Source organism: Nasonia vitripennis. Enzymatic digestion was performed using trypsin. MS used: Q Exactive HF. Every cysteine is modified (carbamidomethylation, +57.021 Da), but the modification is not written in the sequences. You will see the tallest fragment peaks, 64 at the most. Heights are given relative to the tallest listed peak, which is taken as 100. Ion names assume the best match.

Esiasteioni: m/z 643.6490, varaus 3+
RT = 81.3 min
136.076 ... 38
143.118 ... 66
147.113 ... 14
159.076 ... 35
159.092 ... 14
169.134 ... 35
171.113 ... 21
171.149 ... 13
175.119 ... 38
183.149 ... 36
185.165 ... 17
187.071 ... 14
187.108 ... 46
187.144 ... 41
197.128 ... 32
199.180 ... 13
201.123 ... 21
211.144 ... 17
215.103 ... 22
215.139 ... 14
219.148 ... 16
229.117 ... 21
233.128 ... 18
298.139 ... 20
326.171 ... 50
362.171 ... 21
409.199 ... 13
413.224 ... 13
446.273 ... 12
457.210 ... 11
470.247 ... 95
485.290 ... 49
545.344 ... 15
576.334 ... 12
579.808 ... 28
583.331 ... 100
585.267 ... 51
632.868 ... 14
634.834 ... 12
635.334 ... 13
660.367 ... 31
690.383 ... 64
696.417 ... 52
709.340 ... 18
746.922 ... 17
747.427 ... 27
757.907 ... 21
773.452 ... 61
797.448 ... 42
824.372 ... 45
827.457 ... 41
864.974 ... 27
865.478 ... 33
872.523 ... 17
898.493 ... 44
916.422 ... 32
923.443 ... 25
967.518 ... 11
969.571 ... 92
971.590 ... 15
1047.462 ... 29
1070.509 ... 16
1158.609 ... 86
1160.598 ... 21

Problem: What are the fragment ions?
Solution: 175.119 (y1 +R), 413.224 (y3 +TH), 470.247 (y4 +G), 583.331 (y5 +L), 696.417 (y6 +I), 827.457 (y7 +M), 898.493 (y8 +A), 1158.609 (y10 +PY), 579.808 (y10^2+), 187.071 (b2 +DA), 634.834 (y11-18^2+), 159.076 (a2), 326.171 (int PLD), 457.210 (int PLDM), 585.267 (int PLDMQ), 136.076 (Y immonium), 635.334 (y11-18^2+ isotope)

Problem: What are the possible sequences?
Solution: DAPLDMQPYAMILGTHR
Confidence: 99%
Runners-up: none found

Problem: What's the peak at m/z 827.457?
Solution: The m/z 827.457 peak is y7, meaning the last 7 residues (MILGTHR), charge 1+.

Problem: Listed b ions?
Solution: b2.